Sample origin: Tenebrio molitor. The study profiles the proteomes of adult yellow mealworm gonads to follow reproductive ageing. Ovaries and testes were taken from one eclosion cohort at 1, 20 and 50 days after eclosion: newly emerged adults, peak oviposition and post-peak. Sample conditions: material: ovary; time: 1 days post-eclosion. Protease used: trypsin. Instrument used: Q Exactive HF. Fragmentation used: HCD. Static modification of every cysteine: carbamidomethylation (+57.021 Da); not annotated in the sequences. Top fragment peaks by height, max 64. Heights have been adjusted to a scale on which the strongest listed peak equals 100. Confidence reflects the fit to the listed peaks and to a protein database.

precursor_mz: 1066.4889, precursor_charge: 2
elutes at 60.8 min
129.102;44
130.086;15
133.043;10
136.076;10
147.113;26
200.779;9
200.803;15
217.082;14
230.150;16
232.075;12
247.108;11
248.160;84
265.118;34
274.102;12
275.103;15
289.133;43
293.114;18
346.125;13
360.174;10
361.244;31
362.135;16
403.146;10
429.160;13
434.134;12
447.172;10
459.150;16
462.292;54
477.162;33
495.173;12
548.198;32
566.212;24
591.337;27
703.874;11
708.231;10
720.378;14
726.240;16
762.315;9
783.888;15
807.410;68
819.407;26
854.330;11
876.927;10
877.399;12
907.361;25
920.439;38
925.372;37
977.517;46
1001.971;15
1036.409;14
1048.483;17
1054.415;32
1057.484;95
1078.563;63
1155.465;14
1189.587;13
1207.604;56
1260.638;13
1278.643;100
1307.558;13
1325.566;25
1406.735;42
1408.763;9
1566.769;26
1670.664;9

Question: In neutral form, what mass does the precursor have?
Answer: In daltons, 2130.963, from (m/z − 1.00728) × 2.

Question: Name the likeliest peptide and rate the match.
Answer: EYSDACKAETGISEETLTK
Estimated confidence: confident, 99%
Close rivals: -

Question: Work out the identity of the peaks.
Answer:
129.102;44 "y1-H2O"
130.086;15 "y1-NH3"
133.043;10 "Imm-C(cam)"
136.076;10 "Imm-Y"
147.113;26 "y1"
200.779;9 "?"
200.803;15 "?"
217.082;14 "int(SE)"
230.150;16 "y2-H2O"
232.075;12 "int(AC)"
247.108;11 "?"
248.160;84 "y2"
265.118;34 "a2"
274.102;12 "int(SDA)"
275.103;15 "b2-H2O"
289.133;43 "int(CK)"
293.114;18 "b2"
346.125;13 "int(SEE)"
360.174;10 "?"
361.244;31 "y3"
362.135;16 "b3-H2O"
403.146;10 "?"
429.160;13 "?"
434.134;12 "int(SDAC)"
447.172;10 "int(SEET)"
459.150;16 "?"
462.292;54 "y4"
477.162;33 "b4-H2O"
495.173;12 "b4"
548.198;32 "b5-H2O"
566.212;24 "b5"
591.337;27 "y5"
703.874;11 "y13 2+"
708.231;10 "b6-H2O"
720.378;14 "y6"
726.240;16 "b6"
762.315;9 "b14-H2O 2+"
783.888;15 "y14 2+"
807.410;68 "y7"
819.407;26 "y15 2+"
854.330;11 "b7"
876.927;10 "y16 2+"
877.399;12 "?"
907.361;25 "b8-H2O"
920.439;38 "y17 2+"
925.372;37 "b8"
977.517;46 "y9"
1001.971;15 "y18 2+"
1036.409;14 "b9-H2O"
1048.483;17 "?"
1054.415;32 "b9"
1057.484;95 "precursor-H2O 2+"
1078.563;63 "y10"
1155.465;14 "b10"
1189.587;13 "y11-H2O"
1207.604;56 "y11"
1260.638;13 "y12-H2O"
1278.643;100 "y12"
1307.558;13 "b12-H2O"
1325.566;25 "b12"
1406.735;42 "y13"
1408.763;9 "?"
1566.769;26 "y14"
1670.664;9 "?"

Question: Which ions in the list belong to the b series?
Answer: b2, b4, b5, b6, b7, b8, b9, b10 and b12.

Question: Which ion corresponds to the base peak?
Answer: Peak at m/z 1278.643, assigned y12: the last 12 residues (AETGISEETLTK), charge 1+.